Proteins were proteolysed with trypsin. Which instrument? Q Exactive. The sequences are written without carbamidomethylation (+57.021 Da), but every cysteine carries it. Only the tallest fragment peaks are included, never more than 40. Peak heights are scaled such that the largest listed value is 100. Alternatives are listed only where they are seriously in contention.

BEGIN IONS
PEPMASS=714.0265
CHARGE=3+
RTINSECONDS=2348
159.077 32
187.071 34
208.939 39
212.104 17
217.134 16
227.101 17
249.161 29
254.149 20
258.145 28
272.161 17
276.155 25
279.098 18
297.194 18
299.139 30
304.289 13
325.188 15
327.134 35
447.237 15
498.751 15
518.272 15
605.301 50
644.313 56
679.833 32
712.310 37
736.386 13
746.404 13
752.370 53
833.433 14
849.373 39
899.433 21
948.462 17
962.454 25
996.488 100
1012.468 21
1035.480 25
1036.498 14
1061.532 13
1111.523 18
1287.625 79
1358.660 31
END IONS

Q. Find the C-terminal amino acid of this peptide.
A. K (lysine).

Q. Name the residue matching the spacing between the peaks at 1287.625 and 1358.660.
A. It works out to 71.035, which fits alanine (A) (residue mass 71.037).

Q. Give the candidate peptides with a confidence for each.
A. IGTAYYIAPEVLHGTYDEK, probability 0.99

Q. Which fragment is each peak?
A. 159.077 [int. GT], 227.101 [int. PE], 254.149 [b3-H2O], 258.145 [y2-H2O], 272.161 [b3], 276.155 [y2], 279.098 [int. YD], 299.139 [int. YY-CO], 325.188 [b4-H2O], 327.134 [int. YY], 644.313 [y11++], 679.833 [y12++], 712.310 [y6], 736.386 [y13++], 849.373 [y7], 899.433 [y15++], 962.454 [y8], 1061.532 [y9], 1287.625 [y11], 1358.660 [y12]

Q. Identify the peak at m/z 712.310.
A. At m/z 712.310: y6, corresponding to the last 6 residues (GTYDEK), charge 1+.